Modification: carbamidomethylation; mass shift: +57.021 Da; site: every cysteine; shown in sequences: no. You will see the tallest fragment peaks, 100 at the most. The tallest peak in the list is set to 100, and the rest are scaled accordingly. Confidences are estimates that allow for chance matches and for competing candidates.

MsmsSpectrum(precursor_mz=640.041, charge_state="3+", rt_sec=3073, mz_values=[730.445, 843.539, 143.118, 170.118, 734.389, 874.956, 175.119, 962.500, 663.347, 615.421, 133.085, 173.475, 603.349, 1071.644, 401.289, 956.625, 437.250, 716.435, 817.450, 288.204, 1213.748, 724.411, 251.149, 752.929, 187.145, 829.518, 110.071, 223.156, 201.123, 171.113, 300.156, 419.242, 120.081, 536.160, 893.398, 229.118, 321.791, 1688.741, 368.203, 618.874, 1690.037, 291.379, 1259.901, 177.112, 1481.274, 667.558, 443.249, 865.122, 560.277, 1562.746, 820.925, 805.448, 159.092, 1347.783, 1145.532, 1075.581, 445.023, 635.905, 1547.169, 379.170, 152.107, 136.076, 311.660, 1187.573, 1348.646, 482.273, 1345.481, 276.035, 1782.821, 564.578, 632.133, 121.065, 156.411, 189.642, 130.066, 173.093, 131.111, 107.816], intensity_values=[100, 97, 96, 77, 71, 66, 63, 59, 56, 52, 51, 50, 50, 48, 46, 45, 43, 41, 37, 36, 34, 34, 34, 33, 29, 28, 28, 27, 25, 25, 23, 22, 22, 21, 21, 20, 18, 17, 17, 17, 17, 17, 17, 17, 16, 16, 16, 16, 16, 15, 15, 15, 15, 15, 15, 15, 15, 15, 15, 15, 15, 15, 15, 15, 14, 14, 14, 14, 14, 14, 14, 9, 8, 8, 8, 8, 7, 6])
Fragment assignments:
110.071  H immonium
175.119  y1
223.156  a2
251.149  b2
288.204  y2
300.156  internal ALD
401.289  y3
419.242  b4-18
437.250  b4
443.249  internal LDK[hydroxyisobutyryl]
615.421  y4
663.347  b6
730.445  y5
734.389  b7
843.539  y6
956.625  y7
962.500  b9
1071.644  y8
1075.581  b10
Sequence: HLVSPEALDLLDK[hydroxyisobutyryl]LLR (confidence 0.90)
Share of listed intensity explained: 40% | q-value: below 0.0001 | Precursor neutral mass: 1917.101 Da | Order not fixed by the main ion series: H1-L2, V3-S4, P5-E6

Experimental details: Source organism: Mus musculus. Cleavage enzyme: trypsin. Fragmentation was carried out by HCD, with Q Exactive Plus as the instrument.